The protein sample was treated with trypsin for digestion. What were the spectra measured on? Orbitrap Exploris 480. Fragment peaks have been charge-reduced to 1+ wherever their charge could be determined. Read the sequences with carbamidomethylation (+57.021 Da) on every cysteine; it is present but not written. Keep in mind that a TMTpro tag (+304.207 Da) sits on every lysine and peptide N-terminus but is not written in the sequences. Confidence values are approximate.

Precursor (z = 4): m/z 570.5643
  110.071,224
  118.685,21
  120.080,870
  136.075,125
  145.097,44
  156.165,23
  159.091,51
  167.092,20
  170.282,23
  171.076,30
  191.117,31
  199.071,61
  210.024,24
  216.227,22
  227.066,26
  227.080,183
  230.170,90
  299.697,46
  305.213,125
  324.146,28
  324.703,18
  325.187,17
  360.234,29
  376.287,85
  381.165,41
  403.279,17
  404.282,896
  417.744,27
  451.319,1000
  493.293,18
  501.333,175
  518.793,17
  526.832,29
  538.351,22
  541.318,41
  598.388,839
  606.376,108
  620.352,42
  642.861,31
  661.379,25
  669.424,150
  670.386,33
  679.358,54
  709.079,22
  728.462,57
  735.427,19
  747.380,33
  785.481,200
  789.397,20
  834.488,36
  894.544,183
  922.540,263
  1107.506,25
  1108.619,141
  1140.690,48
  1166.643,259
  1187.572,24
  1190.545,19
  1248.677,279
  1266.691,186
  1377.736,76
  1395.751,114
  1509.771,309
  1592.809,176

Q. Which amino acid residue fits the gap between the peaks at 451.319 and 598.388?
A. The gap equals 147.069 and corresponds to phenylalanine (F), which has a residue mass of 147.068.

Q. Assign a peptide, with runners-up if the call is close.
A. VPVQGHWGTQDTAFK
Certainty: very strong, 99%
Alternative assignments: none close

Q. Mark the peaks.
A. immonium H = 110.071 | immonium F = 120.080 | immonium W = 159.091 | y2++ = 299.697 | intact tag = 305.213 | int. HW = 324.146 | int. PVQ = 325.187 | a1+ = 376.287 | int. GHW = 381.165 | b1+ = 404.282 | y1+ = 451.319 | b2+ = 501.333 | y2+ = 598.388 | y3+ = 669.424 | y9++ = 679.358 | b4+ = 728.462 | b5+ = 785.481 | a6+ = 894.544 | b6+ = 922.540 | b7+ = 1108.619 | b9-H2O+ = 1248.677 | b9+ = 1266.691 | b11+ = 1509.771 | b12-H2O+ = 1592.809